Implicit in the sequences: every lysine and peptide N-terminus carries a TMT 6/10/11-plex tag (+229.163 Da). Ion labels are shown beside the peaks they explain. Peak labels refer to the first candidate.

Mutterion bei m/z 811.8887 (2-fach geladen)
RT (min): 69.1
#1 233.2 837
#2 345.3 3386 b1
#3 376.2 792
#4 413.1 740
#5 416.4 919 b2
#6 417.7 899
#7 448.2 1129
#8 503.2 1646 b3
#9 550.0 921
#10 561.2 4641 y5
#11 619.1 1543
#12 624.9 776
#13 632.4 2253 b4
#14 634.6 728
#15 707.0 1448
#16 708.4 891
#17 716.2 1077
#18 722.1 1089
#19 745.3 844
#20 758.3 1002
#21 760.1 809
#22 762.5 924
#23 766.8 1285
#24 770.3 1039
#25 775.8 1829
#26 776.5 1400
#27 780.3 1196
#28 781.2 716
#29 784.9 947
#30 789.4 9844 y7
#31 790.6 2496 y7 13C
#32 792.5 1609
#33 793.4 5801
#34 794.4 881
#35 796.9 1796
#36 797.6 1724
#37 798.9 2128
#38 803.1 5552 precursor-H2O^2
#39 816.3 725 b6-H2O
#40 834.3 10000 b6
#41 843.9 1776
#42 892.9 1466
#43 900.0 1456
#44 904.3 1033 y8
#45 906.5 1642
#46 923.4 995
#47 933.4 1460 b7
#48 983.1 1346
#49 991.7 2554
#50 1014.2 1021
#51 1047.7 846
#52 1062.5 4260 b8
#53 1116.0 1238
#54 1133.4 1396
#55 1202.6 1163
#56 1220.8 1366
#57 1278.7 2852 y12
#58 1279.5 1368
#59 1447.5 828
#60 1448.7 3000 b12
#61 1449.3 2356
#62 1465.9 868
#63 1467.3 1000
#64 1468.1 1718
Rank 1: DASESDVEGSLER
Estimated confidence: 99%
Other contenders: none in contention
Molecular formula: C62[13C]4H108N17[15N]O29
Monoisotopic mass: 1621.7634 Da
Intensity explained: 45%
Bond coverage: 9 of 12
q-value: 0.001
Precursor neutral mass: 1621.763 Da
Order taken from the database: G9-E12

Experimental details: Enzymatic digestion was performed using trypsin. Tandem mass spectra were obtained on Orbitrap Fusion Lumos by means of CID fragmentation. MS2 resolution: low (0.5 m/z tolerance).